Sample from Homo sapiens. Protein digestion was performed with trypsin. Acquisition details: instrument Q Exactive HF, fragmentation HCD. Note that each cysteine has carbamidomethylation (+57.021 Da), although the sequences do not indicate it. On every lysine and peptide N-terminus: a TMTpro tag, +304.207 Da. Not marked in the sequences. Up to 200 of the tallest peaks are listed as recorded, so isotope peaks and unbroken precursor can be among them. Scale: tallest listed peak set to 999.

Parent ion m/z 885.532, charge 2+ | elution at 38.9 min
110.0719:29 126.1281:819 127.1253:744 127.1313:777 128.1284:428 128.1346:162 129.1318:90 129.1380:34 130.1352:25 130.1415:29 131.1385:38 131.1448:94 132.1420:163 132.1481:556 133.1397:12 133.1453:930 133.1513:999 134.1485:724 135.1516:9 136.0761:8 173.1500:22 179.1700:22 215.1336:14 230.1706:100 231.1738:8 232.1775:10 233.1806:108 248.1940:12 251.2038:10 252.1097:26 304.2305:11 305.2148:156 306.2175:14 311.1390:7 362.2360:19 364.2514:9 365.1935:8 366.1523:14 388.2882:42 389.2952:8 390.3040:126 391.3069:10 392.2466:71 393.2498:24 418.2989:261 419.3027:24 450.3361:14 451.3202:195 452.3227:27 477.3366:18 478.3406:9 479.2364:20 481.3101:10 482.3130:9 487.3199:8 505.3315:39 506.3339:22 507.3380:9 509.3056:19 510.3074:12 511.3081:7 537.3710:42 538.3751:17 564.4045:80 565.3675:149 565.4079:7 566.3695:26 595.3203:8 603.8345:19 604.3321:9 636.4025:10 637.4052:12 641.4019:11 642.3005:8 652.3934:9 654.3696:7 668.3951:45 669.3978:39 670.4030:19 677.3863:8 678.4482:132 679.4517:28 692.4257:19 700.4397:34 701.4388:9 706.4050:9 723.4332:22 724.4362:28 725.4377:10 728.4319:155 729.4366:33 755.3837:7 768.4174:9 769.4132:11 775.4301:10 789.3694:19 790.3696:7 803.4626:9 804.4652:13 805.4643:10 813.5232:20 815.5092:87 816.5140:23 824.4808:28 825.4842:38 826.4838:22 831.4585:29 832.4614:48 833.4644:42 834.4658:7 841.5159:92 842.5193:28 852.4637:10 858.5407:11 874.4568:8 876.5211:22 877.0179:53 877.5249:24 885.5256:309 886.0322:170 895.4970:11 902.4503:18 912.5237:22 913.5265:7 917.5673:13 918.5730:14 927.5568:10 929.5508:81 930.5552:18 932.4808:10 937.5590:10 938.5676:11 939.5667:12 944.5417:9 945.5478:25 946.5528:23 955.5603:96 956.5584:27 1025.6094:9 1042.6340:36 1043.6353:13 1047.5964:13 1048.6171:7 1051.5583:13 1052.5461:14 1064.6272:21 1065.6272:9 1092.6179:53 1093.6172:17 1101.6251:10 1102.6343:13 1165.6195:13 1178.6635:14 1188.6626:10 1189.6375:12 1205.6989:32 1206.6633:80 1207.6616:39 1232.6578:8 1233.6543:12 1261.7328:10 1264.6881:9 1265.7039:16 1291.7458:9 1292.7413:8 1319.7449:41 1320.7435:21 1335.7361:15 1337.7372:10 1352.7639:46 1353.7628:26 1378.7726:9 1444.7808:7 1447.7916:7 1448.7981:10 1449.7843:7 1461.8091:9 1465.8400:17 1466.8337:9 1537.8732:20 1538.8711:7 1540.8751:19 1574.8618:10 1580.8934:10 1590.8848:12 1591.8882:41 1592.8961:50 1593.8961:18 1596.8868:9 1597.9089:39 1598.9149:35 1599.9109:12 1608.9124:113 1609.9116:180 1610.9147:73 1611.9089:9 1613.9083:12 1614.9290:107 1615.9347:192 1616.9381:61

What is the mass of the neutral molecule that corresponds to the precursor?
1769.049 Da, calculated as (m/z − 1.00728) × 2.

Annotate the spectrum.
451.3202 [y_1]; 564.4045 [y_2]; 678.4482 [y_3]; 815.5092 [y_4]; 929.5508 [y_5]; 1042.6340 [y_6]; 1205.6989 [y_7]; 1352.7639 [y_8]; 418.2989 [b_1]; 565.3675 [b_2]; 728.4319 [b_3]; 841.5159 [b_4]; 955.5603 [b_5]; 1092.6179 [b_6]; 1206.6633 [b_7]; 603.8345 [b_7²⁺]; 1319.7449 [b_8]; 912.5237 [y_5-NH3]; 1025.6094 [y_6-NH3]; 1335.7361 [y_8-NH3]; 1189.6375 [b_7-NH3]; 595.3203 [b_7-NH3²⁺]; 390.3040 [a_1]; 537.3710 [a_2]; 700.4397 [a_3]; 813.5232 [a_4]; 1064.6272 [a_6]; 1178.6635 [a_7]; 1291.7458 [a_8]; 876.5211 [precursor-H2O²⁺]; 877.0179 [precursor-NH3²⁺]; 252.1097 [internal NH]; 311.1390 [internal FY]; 365.1935 [internal INH]; 366.1523 [internal NHN]; 479.2364 [internal INHN]; 110.0719 [immonium H]; 136.0761 [immonium Y]; 305.2148 [intact tag]; 126.1281 [tag reporter]; 127.1253 [tag reporter]; 127.1313 [tag reporter]; 128.1284 [tag reporter]; 128.1346 [tag reporter]; 129.1318 [tag reporter]; 129.1380 [tag reporter]; 130.1352 [tag reporter]; 130.1415 [tag reporter]; 131.1385 [tag reporter]; 131.1448 [tag reporter]; 132.1420 [tag reporter]; 132.1481 [tag reporter]; 133.1397 [tag reporter]; 133.1453 [tag reporter]; 133.1513 [tag reporter]; 134.1485 [tag reporter]; 135.1516 [tag reporter]; 306.2175 [intact tag isotope]; 391.3069 [a_1 isotope]; 419.3027 [b_1 isotope]; 452.3227 [y_1 isotope]; 538.3751 [a_2 isotope]; 565.4079 [y_2 isotope]; 566.3695 [b_2 isotope]; 604.3321 [b_7²⁺ isotope]; 679.4517 [y_3 isotope]; 701.4388 [a_3 isotope]; 729.4366 [b_3 isotope]; 816.5140 [y_4 isotope]; 842.5193 [b_4 isotope]; 877.5249 [precursor-NH3²⁺ isotope]; 913.5265 [y_5-NH3 isotope]; 930.5552 [y_5 isotope]; 956.5584 [b_5 isotope]; 1043.6353 [y_6 isotope]; 1065.6272 [a_6 isotope]; 1093.6172 [b_6 isotope]; 1207.6616 [b_7 isotope]; 1292.7413 [a_8 isotope]; 1320.7435 [b_8 isotope]; 1353.7628 [y_8 isotope]

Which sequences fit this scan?
IFYINHNIK (confidence 0.99)

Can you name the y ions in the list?
y1, y2, y3, y4, y5, y6, y7 and y8.